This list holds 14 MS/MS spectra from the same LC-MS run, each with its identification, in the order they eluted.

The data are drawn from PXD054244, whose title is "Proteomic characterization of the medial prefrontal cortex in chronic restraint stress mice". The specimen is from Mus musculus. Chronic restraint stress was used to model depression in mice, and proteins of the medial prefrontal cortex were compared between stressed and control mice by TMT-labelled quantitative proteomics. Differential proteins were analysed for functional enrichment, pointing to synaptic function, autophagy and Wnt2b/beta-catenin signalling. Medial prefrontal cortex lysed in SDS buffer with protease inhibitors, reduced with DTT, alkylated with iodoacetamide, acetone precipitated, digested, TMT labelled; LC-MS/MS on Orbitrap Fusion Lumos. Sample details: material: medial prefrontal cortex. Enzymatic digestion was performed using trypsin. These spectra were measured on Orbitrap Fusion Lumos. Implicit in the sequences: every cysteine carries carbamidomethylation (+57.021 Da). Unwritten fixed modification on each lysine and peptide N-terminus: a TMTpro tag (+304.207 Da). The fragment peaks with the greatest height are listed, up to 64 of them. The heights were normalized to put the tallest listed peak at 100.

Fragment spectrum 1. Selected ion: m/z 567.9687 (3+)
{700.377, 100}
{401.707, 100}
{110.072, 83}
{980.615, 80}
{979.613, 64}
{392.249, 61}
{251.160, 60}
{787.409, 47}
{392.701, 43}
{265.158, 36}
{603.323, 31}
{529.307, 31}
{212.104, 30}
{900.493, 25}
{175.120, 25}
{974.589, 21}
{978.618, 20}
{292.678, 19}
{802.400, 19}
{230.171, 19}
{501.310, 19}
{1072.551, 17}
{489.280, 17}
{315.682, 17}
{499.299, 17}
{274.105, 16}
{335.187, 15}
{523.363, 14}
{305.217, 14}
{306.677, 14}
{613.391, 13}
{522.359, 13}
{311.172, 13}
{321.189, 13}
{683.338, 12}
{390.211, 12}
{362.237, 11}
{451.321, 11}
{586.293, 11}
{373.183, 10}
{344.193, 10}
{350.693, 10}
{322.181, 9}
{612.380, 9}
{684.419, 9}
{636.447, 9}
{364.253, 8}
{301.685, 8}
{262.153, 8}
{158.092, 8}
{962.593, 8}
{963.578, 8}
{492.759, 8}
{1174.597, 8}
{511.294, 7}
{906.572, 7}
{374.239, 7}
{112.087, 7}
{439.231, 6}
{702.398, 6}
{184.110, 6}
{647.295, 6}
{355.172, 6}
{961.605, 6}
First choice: SHTGDLSPNVQSR
ID confidence: secure
Could also be: none in contention
Calculated monoisotopic mass: 1700.8767 Da
Order not shown by the fragments: none
Marked peaks:
y6 700.377
b5^2 401.707
imm. H 110.072
b1 392.249
y7 787.409
b5-H2O^2 392.701
b2^2 265.158
y5 603.323
b2 529.307
internal PN 212.104
y8 900.493
y1 175.120
b5 802.400
a2 501.310
y10 1072.551
y4 489.280
b3^2 315.682
internal TGD 274.105
b4-H2O^2 335.187
cleaved tag 305.217
b3-H2O^2 306.677
internal PNV 311.172
y3 390.211
y5-NH3 586.293
y3-NH3 373.183
b4^2 344.193
y6^2 350.693
a1 364.253
y2 262.153
y1-NH3 158.092
b7-H2O^2 492.759
b2-H2O 511.294
imm. R-NH3 112.087
internal PNVQ 439.231
internal PN-CO 184.110

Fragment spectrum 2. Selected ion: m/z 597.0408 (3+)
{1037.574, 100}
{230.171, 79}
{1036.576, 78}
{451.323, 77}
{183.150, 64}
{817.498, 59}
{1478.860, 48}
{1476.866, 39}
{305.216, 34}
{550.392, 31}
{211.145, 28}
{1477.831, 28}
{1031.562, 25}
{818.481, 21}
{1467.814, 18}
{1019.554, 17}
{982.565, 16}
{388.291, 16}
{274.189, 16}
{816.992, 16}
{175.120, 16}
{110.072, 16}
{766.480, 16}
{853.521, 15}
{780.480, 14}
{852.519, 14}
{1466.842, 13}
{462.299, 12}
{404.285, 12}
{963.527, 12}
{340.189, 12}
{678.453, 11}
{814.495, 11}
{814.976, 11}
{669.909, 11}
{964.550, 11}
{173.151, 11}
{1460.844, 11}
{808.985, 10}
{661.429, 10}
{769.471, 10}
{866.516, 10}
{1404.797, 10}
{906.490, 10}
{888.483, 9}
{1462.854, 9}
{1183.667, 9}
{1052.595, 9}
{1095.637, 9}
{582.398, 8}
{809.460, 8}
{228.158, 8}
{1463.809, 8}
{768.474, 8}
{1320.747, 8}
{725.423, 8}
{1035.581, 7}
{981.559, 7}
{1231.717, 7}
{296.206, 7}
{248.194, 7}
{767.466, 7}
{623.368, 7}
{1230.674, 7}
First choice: KADSTQVK
ID confidence: secure
Could also be: none in contention
Calculated monoisotopic mass: 1788.0927 Da
Order not shown by the fragments: S4-T5
Marked peaks:
y1 451.323
cleaved tag 305.216
y2 550.392
b3^2 462.299
y3 678.453
b7^2 669.909
y3-NH3 661.429
y7 1052.595
y7-NH3 1035.581
y6 981.559

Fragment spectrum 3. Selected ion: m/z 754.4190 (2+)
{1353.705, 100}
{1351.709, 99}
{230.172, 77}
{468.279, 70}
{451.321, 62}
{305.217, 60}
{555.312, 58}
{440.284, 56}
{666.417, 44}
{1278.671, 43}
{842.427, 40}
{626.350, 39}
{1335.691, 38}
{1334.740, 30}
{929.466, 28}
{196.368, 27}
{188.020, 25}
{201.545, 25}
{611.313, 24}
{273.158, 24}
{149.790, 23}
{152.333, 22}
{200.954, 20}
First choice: YSAESSQK
ID confidence: secure
Could also be: none in contention
Calculated monoisotopic mass: 1506.8175 Da
Order not shown by the fragments: E4-S5
Marked peaks:
b1 468.279
y1 451.321
cleaved tag 305.217
b2 555.312
a1 440.284
y3 666.417
b5 842.427
b3 626.350
b6 929.466

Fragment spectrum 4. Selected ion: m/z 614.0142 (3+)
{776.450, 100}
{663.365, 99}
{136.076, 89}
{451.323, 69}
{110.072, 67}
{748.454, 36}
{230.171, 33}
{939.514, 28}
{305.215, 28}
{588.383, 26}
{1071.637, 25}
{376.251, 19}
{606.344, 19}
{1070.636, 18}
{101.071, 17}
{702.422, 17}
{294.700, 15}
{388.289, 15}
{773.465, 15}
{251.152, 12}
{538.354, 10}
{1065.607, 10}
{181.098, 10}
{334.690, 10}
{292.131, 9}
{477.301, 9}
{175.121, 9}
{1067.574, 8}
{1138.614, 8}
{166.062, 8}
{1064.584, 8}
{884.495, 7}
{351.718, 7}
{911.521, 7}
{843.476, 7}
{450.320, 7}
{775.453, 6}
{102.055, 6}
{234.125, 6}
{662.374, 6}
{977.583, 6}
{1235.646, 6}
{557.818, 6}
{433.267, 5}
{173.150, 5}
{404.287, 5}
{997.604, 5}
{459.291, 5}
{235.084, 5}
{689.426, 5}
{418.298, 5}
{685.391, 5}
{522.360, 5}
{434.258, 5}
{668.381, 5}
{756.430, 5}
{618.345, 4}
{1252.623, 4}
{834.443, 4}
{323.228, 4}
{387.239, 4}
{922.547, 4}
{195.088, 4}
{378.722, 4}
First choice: ATEGLYQANHK
ID confidence: secure
Could also be: none in contention
Calculated monoisotopic mass: 1839.0136 Da
Order not shown by the fragments: none
Marked peaks:
b5 776.450
b4 663.365
imm. Y 136.076
y1 451.323
imm. H 110.072
a5 748.454
b6 939.514
cleaved tag 305.215
y2 588.383
b1 376.251
b3 606.344
imm. Q 101.071
y3 702.422
y4 773.465
internal YQ 292.131
b2 477.301
b7 1067.574
b8 1138.614
y6 1064.584
y5-NH3 884.495
y3^2 351.718
a6 911.521
imm. E 102.055
b2-H2O 459.291
y3-NH3 685.391
y4-NH3 756.430
y4^2 387.239
y4-NH3^2 378.722

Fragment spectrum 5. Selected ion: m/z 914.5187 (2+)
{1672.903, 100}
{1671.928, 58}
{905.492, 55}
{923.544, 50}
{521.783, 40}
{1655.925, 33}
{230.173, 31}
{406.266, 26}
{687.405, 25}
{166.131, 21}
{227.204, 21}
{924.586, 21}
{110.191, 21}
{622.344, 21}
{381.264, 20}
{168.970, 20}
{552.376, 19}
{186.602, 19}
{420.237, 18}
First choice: TLQEEHVTVAQLR
ID confidence: probable
Could also be: none in contention
Calculated monoisotopic mass: 1827.0175 Da
Order not shown by the fragments: L2-E5, T8-R13
Marked peaks:
b5 905.492
y8 923.544
b6^2 521.783
b1 406.266
y6 687.405

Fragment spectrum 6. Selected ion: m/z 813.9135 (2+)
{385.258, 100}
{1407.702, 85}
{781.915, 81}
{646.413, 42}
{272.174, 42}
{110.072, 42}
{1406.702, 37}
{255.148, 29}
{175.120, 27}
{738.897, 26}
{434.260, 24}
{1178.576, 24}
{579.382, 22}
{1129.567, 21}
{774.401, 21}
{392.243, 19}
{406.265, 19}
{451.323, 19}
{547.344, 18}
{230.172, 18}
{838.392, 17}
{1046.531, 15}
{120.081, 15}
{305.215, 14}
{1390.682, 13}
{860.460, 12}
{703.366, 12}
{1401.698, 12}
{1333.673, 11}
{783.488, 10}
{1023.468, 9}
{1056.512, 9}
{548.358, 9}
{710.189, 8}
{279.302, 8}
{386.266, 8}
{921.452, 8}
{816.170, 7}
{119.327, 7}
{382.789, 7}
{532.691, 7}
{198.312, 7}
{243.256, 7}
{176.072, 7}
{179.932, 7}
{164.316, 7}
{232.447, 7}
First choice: EM[Oxidation]GEAFAADIPR
ID confidence: secure
Could also be: none in contention
Calculated monoisotopic mass: 1625.8044 Da
Order not shown by the fragments: G3-E4, F6-A7, A8-D9
Marked peaks:
y3 385.258
precursor-CH4SO^2 781.915
y2 272.174
y2-NH3 255.148
y1 175.120
b1 434.260
b9-CH4SO 1178.576
y11-CH4SO 1129.567
b5-CH4SO 774.401
a1 406.265
b5 838.392
y10 1046.531
imm. F 120.081
cleaved tag 305.215
y8 860.460
b4-CH4SO 703.366
b7 1056.512

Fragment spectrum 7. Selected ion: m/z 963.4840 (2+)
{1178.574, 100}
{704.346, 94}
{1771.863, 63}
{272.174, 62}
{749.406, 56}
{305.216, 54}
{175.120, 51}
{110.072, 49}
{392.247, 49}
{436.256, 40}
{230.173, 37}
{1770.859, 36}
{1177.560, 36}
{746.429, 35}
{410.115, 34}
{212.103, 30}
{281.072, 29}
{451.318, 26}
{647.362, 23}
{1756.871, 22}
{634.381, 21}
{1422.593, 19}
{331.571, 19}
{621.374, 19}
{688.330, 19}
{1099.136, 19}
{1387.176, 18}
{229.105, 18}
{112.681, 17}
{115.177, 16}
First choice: SLEDALSSDTSGHFR
ID confidence: probable
Could also be: none in contention
Calculated monoisotopic mass: 1924.9451 Da
Order not shown by the fragments: L2-E3, A5-D9, T10-F14
Marked peaks:
y6 704.346
b4 749.406
cleaved tag 305.216
y1 175.120
imm. H 110.072
b1 392.247
y11 1177.560
b3 634.381

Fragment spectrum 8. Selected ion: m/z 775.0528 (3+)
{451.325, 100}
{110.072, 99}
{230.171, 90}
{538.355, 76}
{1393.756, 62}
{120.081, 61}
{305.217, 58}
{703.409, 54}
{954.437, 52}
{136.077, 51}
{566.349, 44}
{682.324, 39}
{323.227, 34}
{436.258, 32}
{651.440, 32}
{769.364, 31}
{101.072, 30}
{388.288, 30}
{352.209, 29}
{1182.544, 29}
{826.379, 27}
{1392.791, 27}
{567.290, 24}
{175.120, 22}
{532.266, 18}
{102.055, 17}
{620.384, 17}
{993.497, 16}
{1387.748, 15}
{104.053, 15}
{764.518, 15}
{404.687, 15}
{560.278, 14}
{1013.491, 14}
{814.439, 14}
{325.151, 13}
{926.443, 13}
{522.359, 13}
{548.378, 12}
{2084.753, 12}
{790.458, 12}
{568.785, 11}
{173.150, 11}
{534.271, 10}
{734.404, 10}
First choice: MMDSGQIDFYQHDK
ID confidence: secure
Could also be: none in contention
Calculated monoisotopic mass: 2322.1270 Da
Order not shown by the fragments: I7-D8, F9-Q11
Marked peaks:
y1 451.325
imm. H 110.072
imm. F 120.081
cleaved tag 305.217
y3 703.409
b6 954.437
imm. Y 136.077
y2 566.349
b3 682.324
b1 436.258
b4 769.364
imm. Q 101.072
y3^2 352.209
b8 1182.544
b5 826.379
b2 567.290
imm. M 104.053
y4-NH3 814.439
a6 926.443

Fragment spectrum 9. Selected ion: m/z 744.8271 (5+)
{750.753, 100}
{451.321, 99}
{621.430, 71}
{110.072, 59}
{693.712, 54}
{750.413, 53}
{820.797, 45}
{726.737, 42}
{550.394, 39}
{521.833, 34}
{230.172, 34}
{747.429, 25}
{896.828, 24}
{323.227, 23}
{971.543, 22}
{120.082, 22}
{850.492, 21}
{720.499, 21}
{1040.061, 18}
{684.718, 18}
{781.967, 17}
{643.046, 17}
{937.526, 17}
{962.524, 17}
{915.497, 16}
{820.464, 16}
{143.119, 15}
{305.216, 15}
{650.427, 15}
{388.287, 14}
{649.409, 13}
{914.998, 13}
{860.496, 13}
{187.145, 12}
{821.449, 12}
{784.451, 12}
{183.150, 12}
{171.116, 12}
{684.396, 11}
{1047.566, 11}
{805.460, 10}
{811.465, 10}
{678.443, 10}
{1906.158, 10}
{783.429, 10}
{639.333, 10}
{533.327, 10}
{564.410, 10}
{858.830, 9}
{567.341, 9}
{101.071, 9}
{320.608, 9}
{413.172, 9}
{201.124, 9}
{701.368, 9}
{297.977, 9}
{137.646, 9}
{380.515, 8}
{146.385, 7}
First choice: ASFKPAEDLCTLHVAPILDNQAVAVK
ID confidence: probable
Could also be: none in contention
Calculated monoisotopic mass: 3719.0902 Da
Order not shown by the fragments: A1-K4, P5-L9, C10-T11, P16-I17, L18-A22
Marked peaks:
b15^3 isotope 750.753
y1 451.321
y3 621.430
imm. H 110.072
b13^3 693.712
b15^3 750.413
b17^3 isotope 820.797
b14^3 726.737
y2 550.394
b4^2 521.833
b12^2 971.543
imm. F 120.082
y4 720.499
b13^2 1040.061
b12-H2O^2 962.524
b11^2 isotope 915.497
b17^3 820.464
cleaved tag 305.216
b11^2 914.998
b9^2 784.451
imm. Q 101.071
internal PAED 413.172

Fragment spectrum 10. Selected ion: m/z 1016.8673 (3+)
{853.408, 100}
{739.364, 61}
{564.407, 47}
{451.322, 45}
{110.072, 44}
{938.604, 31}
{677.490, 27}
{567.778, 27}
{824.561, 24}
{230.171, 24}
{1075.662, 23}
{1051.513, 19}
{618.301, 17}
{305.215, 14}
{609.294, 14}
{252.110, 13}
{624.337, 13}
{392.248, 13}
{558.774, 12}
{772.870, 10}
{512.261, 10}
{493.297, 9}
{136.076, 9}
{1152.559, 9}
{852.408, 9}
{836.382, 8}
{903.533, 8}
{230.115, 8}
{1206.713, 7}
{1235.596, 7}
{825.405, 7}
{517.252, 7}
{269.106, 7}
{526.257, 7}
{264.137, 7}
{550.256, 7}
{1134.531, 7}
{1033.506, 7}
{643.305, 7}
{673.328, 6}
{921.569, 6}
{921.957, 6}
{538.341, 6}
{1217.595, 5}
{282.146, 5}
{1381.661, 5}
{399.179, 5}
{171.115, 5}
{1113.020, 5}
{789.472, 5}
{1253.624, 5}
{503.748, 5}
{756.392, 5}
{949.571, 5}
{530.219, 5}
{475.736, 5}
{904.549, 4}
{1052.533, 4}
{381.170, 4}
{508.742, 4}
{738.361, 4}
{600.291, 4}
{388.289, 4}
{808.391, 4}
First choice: STMDNPTTTQYANLMHNFILK
ID confidence: secure
Could also be: none in contention
Calculated monoisotopic mass: 3047.5706 Da
Order not shown by the fragments: P6-T7, T9-Q10, Y11-L14
Marked peaks:
b5 853.408
b4 739.364
y2 564.407
y1 451.322
imm. H 110.072
y5 938.604
y3 677.490
y4 824.561
y6 1075.662
b7 1051.513
cleaved tag 305.215
internal HN 252.110
b3 624.337
b1 392.248
internal HNFI 512.261
b2 493.297
imm. Y 136.076
b8 1152.559
b5-NH3 836.382
internal TQ 230.115
y7 1206.713
b9-H2O 1235.596
internal MH 269.106
b7-H2O 1033.506
y5-NH3 921.569
y6^2 538.341
b10 1381.661
internal HNF 399.179
b17^2 1113.020
internal MHNF 530.219

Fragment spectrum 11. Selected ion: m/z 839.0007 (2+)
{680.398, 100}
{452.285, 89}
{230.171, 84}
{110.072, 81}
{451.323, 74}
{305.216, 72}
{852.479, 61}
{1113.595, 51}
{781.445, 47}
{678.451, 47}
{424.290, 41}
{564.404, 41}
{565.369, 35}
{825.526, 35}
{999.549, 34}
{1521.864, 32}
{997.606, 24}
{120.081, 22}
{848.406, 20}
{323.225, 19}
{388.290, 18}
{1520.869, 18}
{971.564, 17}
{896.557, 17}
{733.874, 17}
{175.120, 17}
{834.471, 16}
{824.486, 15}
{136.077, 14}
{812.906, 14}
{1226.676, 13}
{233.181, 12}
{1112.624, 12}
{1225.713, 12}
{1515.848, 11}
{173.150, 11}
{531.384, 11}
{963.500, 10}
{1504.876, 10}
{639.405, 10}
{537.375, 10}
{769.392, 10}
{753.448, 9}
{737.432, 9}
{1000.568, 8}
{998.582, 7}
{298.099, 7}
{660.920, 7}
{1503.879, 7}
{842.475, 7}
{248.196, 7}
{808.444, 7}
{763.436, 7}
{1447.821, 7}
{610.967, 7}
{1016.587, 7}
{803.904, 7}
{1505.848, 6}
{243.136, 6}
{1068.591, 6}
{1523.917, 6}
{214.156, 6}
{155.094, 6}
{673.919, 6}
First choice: FLDTAFNLK
ID confidence: secure
Could also be: none in contention
Calculated monoisotopic mass: 1675.9794 Da
Order not shown by the fragments: none
Marked peaks:
b3 680.398
b1 452.285
y1 451.323
cleaved tag 305.216
b5 852.479
b7 1113.595
b4 781.445
y3 678.451
a1 424.290
y2 564.404
b2 565.369
y4 825.526
b6 999.549
y6 997.606
imm. F 120.081
y5 896.557
b5-H2O 834.471
a5 824.486
b8 1226.676
y7 1112.624
y8 1225.713
a2 537.375
a4 753.448
b4-H2O 763.436

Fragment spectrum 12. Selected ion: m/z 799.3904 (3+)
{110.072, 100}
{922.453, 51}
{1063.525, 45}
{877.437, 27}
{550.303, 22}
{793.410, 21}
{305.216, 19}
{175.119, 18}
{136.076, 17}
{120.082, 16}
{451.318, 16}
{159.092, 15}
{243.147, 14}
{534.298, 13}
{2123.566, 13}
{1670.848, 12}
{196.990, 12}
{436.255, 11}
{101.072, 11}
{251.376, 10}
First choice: MNWGEPIHWDLDM[Oxidation]YIR
ID confidence: probable
Could also be: none in contention
Calculated monoisotopic mass: 2395.1414 Da
Order not shown by the fragments: W3-G4, P6-I15
Marked peaks:
imm. H 110.072
b5 922.453
y8-CH4SO 1063.525
b2 550.303
b4 793.410
cleaved tag 305.216
y1 175.119
imm. Y 136.076
imm. W 159.092
b1 436.255

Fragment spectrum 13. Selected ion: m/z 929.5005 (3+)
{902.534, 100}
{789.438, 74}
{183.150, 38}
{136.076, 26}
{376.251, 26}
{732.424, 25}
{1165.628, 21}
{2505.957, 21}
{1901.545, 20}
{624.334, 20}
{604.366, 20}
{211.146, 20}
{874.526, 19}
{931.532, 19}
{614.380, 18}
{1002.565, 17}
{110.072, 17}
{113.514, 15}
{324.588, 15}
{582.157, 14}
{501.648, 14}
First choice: ALDQGIPITSASYYATVSLEQVR
ID confidence: probable
Could also be: none in contention
Calculated monoisotopic mass: 2785.4823 Da
Order not shown by the fragments: L2-D3, P7-Y13, T16-R23
Marked peaks:
b6 902.534
b5 789.438
internal IP-CO 183.150
imm. Y 136.076
b1 376.251
b4 732.424
y10 1165.628
b3 604.366
internal IP 211.146
y8 931.532
y9 1002.565

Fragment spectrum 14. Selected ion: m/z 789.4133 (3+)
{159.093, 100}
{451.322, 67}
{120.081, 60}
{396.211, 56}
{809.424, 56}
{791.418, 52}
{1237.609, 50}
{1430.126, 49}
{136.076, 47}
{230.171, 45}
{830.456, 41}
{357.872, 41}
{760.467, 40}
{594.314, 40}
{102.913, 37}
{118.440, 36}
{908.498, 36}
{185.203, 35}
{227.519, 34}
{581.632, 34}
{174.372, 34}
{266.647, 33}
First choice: SAMQSVVDDWIESYK
ID confidence: probable
Could also be: none in contention
Calculated monoisotopic mass: 2365.2121 Da
Order not shown by the fragments: S1-M3, Q4-S5, V7-D9, W10-I11, E12-Y14
Marked peaks:
imm. W 159.093
y1 451.322
b5 809.424
b5-H2O 791.418
b9 1237.609
imm. Y 136.076
y4 830.456
b3 594.314
b6 908.498